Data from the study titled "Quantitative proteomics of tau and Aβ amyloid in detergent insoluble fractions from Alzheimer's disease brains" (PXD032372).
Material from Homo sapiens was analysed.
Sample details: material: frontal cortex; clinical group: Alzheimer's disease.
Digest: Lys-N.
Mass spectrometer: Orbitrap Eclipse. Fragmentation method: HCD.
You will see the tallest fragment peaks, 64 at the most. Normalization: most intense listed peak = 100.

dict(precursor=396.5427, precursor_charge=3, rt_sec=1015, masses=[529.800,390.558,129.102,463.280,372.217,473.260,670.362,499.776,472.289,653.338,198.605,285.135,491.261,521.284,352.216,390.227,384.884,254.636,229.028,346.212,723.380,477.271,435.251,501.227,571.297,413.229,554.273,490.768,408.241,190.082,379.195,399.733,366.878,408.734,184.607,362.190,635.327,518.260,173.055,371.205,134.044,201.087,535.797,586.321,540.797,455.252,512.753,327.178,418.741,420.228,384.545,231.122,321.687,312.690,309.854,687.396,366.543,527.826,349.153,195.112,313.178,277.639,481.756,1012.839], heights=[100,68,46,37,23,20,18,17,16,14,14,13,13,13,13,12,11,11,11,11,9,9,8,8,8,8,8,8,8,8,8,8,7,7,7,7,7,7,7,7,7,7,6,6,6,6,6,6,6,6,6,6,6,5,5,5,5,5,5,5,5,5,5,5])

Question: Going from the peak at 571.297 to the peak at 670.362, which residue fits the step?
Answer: The match is valine (V): gap 99.065, residue mass 99.068.

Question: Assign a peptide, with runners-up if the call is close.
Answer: KFHGTVKAENG (confidence 0.99)

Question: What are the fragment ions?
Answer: y2-17 173.055, y2 190.082, b3-17^2 198.605, b5-17^2 277.639, b6-17^2 327.178, y8-18^2 379.195, b7^2 399.733, b3 413.229, b8^2 435.251, b9-18^2 490.768, b9-17^2 491.261, b9^2 499.776, y5-17 501.227, y5 518.260, b5-17 554.273, b5 571.297, b6-17 653.338, b6 670.362

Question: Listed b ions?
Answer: b3, b5, b6, b7, b8 and b9.

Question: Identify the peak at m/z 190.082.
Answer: Identity of m/z 190.082: y2 - the last 2 residues (NG), charge 1+.